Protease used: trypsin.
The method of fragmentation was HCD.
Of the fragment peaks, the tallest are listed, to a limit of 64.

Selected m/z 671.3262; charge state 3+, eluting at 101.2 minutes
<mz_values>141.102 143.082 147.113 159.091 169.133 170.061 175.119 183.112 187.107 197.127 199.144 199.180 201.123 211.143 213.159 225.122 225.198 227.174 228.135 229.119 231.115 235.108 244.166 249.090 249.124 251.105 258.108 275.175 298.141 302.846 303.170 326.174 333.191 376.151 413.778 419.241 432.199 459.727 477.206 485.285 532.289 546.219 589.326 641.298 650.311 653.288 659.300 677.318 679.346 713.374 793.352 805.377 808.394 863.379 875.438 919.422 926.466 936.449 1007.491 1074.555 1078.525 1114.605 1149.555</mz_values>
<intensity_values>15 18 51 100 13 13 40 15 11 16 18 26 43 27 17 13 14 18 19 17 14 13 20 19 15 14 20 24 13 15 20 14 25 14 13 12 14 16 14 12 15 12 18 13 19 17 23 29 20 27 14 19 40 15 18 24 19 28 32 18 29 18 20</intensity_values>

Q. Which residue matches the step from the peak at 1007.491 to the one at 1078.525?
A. A difference of 71.034 is observed; it matches alanine (A), residue mass 71.037.

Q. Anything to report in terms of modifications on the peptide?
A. Yep: oxidation on M2.

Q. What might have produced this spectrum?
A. TM[Oxidation]LDSLWAAAQEFQAWK - very strong, 99%

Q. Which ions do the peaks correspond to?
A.
147.113: y1
333.191: y2
532.289: y4
679.346: y5
808.394: y6
936.449: y7
1007.491: y8
1078.525: y9
1149.555: y10
249.090: b2
477.206: b4
677.318: b6
919.422: y7-NH3
459.727: y7-H2O 2+
546.219: b5-H2O
659.300: b6-H2O
376.151: int M[Oxidation]LD
159.091: immonium W

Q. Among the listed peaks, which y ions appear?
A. y1, y2, y4, y5, y6, y7, y8, y9 and y10.

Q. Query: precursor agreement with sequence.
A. The m/z should be 671.3243 in theory, so the error is +2.9 ppm.